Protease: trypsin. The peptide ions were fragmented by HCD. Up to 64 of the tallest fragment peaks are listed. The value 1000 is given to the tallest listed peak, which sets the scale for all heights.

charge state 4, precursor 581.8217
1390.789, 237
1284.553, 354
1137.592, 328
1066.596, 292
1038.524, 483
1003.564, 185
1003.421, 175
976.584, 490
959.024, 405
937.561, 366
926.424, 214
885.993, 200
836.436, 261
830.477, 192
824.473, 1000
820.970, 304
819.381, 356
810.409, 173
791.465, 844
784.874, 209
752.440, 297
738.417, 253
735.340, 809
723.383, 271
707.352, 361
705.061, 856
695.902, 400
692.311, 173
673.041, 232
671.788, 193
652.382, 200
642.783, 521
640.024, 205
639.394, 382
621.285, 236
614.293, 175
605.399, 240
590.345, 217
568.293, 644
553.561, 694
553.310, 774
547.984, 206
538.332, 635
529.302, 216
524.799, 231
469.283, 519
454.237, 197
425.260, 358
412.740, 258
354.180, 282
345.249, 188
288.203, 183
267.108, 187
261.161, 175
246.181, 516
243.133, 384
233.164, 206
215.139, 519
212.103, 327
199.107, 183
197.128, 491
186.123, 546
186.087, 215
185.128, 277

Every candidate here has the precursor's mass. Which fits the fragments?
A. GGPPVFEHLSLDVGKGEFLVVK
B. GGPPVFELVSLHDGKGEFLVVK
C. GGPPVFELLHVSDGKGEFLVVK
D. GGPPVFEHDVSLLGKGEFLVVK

GGPPVFEHLSLDVGKGEFLVVK (A). Ion types: b and y; matched: 14 for A, 9 for B, 9 for C and 10 for D.

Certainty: almost certain, 99%
Fragment annotation:
212.103,b3
246.181,y2
345.249,y3
538.332,y10^2
553.310,y20^4
553.561,y20^4 M+1
605.399,y5
652.382,y12^2
695.902,y13^2
705.061,y19^3
707.352,int. PPVFEH
723.383,int. PVFEHL
752.440,y14^2
791.465,y7
820.970,y15^2
959.024,y17^2
976.584,y9
1390.789,y13